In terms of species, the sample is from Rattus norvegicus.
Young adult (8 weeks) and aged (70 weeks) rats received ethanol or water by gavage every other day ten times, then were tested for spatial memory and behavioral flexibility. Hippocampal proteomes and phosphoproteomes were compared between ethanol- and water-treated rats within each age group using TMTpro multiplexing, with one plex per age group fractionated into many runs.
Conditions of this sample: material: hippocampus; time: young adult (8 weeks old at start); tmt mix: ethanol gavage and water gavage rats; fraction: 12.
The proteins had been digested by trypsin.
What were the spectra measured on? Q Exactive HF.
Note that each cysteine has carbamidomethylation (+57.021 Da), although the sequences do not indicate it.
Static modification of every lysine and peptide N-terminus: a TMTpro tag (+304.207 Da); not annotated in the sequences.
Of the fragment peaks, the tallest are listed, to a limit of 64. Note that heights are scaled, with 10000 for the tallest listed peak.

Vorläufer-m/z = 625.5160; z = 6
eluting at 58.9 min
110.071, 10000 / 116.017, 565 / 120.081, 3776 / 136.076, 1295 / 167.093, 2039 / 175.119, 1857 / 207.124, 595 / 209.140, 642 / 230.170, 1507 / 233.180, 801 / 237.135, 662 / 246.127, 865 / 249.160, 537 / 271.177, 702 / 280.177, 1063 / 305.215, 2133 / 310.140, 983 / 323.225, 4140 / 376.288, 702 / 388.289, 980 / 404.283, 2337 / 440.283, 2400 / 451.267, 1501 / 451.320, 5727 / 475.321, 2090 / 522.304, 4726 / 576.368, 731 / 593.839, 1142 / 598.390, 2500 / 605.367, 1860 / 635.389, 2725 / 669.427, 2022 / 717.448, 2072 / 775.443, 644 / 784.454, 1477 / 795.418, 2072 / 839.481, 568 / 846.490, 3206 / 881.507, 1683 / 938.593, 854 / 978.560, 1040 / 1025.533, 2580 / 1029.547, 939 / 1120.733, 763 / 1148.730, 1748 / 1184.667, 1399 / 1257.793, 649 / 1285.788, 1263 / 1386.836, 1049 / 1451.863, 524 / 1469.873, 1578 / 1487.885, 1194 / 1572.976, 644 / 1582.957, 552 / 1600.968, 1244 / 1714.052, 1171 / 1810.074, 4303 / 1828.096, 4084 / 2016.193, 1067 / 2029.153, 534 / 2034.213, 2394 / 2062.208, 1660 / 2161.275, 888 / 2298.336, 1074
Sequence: NSKPIHTTILNPHVHVIGEDAACIAYIR (confident)
Mods: only the fixed ones
Theoretical neutral mass: 3747.0540 Da
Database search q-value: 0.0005
Measured neutral mass: 3747.052 Da
Stretches of unproven order: N1-K3, P4-I5, P12-H13, V16-A22, Y26-I27
Assignments: 110.071 -> imm(H), 522.304 -> y4, 1810.074 -> b11-H2O, 1828.096 -> b11, 635.389 -> y5, 2034.213 -> a13, 305.215 -> whole tag, 795.418 -> y6, 175.119 -> y1, 1148.730 -> b5, 2062.208 -> b13, 1469.873 -> b8-H2O, 451.267 -> y3, 136.076 -> imm(Y), 1285.788 -> b6, 1600.968 -> b9, 1487.885 -> b8, 1714.052 -> b10, 2298.336 -> b15, 1386.836 -> b7, 2161.275 -> b14, 938.593 -> b3, 1120.733 -> a5, 271.177 -> y2-NH3, 237.135 -> internal-HV, 1257.793 -> a6, 1572.976 -> a9, 209.140 -> internal-HV-CO, 1582.957 -> b9-H2O